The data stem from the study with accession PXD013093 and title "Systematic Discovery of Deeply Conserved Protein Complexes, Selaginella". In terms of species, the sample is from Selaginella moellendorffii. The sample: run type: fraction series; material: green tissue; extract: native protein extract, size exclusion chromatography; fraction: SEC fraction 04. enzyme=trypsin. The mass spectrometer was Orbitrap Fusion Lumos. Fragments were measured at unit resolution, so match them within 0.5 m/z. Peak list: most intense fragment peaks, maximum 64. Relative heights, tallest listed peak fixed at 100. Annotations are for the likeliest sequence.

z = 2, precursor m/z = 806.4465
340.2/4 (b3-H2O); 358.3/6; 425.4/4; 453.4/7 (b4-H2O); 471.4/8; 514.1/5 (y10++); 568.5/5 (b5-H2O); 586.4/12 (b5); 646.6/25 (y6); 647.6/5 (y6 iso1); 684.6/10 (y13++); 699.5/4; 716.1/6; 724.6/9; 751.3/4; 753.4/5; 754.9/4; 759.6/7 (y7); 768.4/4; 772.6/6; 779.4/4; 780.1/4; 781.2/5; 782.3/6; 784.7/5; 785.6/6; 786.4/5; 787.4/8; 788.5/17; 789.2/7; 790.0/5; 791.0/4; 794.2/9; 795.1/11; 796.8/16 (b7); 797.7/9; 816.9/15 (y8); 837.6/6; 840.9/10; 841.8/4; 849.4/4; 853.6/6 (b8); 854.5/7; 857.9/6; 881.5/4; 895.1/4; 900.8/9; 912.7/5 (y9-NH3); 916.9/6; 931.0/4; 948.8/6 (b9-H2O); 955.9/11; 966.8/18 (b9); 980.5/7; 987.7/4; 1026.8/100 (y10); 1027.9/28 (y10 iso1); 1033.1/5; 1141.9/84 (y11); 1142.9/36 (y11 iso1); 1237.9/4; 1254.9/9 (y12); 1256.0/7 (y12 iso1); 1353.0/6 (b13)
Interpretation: EDLIDPLGLGTIDLK
Confidence in the match: 99%
Mods: none | Elemental formula: C72H122N16O25 | Calculated monoisotopic mass: 1610.8767 Da | Precursor error: +1.1 ppm | Matched intensity: 62% | Protein's organism: Selaginella moellendorffii